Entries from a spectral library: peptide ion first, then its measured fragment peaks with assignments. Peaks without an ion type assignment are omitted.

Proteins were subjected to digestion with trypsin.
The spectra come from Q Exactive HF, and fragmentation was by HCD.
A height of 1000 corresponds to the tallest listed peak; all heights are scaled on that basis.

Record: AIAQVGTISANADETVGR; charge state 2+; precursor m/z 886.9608
157.134,410 = a2
185.129,521 = b2
200.103,355 = internal AQ
232.140,108 = y2
256.165,122 = b3
384.223,390 = b4
412.256,75 = internal IAQV
483.291,83 = b5
561.298,91 = y5
623.352,123 = b7-H2O
641.363,76 = b7
676.321,65 = y6
747.363,101 = y7
861.403,121 = y8
932.438,290 = y9
1019.477,846 = y10
1132.554,305 = y11
1233.602,133 = y12
1272.620,107 = y13-H2O
1290.627,1000 = y13
1389.698,394 = y14
Reliability: near certain, 99%